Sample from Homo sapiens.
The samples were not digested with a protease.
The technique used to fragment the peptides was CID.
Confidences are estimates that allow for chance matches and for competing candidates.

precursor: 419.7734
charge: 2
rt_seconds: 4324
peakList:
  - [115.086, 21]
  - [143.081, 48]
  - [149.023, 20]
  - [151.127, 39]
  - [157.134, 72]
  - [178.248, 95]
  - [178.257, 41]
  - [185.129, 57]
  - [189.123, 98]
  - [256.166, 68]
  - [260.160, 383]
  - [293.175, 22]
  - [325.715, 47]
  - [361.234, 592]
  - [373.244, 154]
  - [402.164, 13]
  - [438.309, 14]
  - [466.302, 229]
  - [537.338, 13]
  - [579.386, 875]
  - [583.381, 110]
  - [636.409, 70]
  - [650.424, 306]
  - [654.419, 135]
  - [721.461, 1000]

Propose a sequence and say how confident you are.
1) AIAPIIAAV | confident, 99%

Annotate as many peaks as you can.
115.086 is int(AA-CO), 143.081 is int(AA), 157.134 is a2, 185.129 is b2, 189.123 is y2, 256.166 is b3, 260.160 is y3, 373.244 is y4, 438.309 is a5, 466.302 is b5, 579.386 is b6, 583.381 is y6, 650.424 is b7, 654.419 is y7, 721.461 is b8

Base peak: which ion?
m/z 721.461 is identified as b8, representing the first 8 residues (AIAPIIAA), charge 1+.